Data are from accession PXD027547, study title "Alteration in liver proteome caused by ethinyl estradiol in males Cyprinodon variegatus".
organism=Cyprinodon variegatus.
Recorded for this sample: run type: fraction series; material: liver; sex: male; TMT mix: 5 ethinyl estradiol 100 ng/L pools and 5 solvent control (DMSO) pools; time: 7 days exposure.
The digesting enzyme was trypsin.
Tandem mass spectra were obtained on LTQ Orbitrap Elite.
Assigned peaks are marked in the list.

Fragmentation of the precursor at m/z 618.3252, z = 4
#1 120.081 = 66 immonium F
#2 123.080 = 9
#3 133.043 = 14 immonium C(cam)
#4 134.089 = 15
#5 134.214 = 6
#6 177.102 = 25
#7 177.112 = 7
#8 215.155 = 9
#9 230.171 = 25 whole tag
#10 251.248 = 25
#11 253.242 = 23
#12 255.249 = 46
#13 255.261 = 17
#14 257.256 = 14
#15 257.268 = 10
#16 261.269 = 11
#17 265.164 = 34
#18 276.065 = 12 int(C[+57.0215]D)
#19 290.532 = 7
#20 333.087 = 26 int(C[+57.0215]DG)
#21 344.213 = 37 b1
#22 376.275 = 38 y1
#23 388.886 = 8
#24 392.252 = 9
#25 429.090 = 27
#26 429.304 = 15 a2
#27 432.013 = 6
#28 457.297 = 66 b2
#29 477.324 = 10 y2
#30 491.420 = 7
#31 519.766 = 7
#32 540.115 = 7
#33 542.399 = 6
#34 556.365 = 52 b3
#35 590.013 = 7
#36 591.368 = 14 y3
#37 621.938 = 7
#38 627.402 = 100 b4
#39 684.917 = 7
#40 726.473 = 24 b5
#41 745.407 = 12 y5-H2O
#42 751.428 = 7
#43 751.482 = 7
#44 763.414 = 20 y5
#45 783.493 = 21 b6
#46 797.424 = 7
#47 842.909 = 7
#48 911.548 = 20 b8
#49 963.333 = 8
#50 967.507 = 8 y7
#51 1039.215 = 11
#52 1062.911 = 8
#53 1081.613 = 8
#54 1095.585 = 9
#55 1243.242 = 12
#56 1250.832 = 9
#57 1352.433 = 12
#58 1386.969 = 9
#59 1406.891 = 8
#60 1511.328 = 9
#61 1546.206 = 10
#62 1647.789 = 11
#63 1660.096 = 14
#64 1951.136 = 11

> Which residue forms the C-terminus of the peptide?
Residue: lysine (K).

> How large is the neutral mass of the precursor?
2469.272 Da. Working: subtract the proton mass 1.00728 from the m/z, then multiply by 4.

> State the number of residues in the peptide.
20 amino acid residues.

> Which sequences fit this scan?
1) [+229.1629]-NIVAVGAGFC[+57.0215]DGLGFGDNTK[+229.1629]: 0.99

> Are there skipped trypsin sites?
No missed cleavages.

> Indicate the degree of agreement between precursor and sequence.
The calculated m/z is 618.3255, so the error is -0.4 ppm.

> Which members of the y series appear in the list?
y1, y2, y3, y5 and y7.